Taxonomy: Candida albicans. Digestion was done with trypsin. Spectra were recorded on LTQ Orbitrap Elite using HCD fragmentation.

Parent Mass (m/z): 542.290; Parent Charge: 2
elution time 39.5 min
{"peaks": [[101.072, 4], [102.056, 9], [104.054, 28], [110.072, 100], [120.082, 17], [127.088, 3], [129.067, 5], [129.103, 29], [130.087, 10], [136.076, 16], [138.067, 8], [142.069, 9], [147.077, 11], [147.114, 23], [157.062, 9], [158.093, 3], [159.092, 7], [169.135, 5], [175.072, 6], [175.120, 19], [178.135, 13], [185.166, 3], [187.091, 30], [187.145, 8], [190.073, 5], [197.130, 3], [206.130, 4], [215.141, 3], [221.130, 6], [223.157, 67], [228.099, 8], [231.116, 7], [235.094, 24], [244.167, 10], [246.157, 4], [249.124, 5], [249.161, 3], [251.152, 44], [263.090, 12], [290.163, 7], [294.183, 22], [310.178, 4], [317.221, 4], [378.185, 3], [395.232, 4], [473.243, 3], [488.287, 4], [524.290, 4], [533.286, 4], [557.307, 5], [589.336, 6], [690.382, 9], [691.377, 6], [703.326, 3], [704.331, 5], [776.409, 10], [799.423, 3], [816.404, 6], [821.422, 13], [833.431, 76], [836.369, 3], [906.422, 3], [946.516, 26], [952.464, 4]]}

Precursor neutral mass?
1082.565 Da, the result of (m/z minus 1.00728) times 2.

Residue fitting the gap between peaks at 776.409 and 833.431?
The separation is 57.022, consistent with glycine (G) at residue mass 57.021.

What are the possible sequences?
HLGPNNYLR, 99%

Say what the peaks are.
- 175.120: y1
- 776.409: y6
- 833.431: y7
- 946.516: y8
- 251.152: b2
- 158.093: y1-NH3
- 816.404: y7-NH3
- 290.163: b3-H2O
- 223.157: a2
- 533.286: precursor-H2O^2
- 110.072: imm. H
- 136.076: imm. Y
Likely also present: MMMTSGQAVK, charge 2, m/z 542.26; its peaks: y1 147.114, b2 263.090, y3 317.221, y6 589.336, y7 690.382, y8 821.422, y9 952.464